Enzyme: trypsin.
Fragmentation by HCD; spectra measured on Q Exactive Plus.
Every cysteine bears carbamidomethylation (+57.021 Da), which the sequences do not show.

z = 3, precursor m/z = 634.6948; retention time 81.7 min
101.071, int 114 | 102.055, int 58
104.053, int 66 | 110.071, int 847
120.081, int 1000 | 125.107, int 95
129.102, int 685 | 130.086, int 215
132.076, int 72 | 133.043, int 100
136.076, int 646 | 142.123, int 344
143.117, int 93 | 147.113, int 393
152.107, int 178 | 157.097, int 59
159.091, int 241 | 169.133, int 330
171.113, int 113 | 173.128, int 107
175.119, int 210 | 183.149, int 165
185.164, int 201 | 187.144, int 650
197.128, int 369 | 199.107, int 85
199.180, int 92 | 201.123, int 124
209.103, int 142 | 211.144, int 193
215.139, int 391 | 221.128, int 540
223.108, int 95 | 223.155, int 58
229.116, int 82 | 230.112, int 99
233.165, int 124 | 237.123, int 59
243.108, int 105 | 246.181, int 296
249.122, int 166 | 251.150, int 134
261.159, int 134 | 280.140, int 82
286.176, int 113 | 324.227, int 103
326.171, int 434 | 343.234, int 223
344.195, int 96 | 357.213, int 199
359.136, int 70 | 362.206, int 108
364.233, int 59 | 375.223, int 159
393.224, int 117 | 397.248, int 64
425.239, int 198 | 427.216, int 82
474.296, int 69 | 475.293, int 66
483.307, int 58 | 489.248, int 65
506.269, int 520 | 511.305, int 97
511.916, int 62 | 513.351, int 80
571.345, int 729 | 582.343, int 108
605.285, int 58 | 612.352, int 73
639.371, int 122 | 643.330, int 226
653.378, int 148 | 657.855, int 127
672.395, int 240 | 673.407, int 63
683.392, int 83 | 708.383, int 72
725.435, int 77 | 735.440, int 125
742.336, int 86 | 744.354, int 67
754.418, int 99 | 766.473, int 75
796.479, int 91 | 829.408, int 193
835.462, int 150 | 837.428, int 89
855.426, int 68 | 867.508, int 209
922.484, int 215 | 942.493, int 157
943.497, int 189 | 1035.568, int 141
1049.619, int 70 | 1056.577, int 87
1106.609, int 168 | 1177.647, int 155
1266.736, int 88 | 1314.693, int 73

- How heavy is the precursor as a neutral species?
  It is 1901.063 Da, since (m/z − 1.00728) × 3 gives that value.

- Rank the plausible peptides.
  LTFLLHAALSYTPVEVK
Estimated probability: 99%
Competing matches: n/a

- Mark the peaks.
  y1 147.11, y2 246.18, y3 375.22, y4 474.30, y5 571.35, y5++ 286.18, y6 672.40, y7 835.46, y8 922.48, y9 1035.57, y10 1106.61, y11 1177.65, y12 1314.69, y12++ 657.86, b2 215.14, b3 362.21, b4 475.29, b6 725.44, b7 796.48, b8 867.51, y1-H2O 129.10, y1-NH3 130.09, y3-H2O 357.21, b2-H2O 197.13, b3-H2O 344.20, b10-H2O 1049.62, a2 187.14, TP-CO internal 171.11, LS-CO internal 173.13, TP internal 199.11, LS internal 201.12, HA internal 209.10, TF-CO internal 221.13, LH-CO internal 223.16, VE internal 229.12, FL-CO internal 233.17, TF internal 249.12, LH internal 251.15, FL internal 261.16, HAA internal 280.14, PVE internal 326.17, LLH internal 364.23, LHAA internal 393.22, PVEV internal 425.24, TPVE internal 427.22, FLLH internal 511.31, E immonium 102.06, H immonium 110.07, F immonium 120.08, Y immonium 136.08

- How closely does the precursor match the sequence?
  By calculation the m/z is 634.6960, which means an error of -1.9 ppm.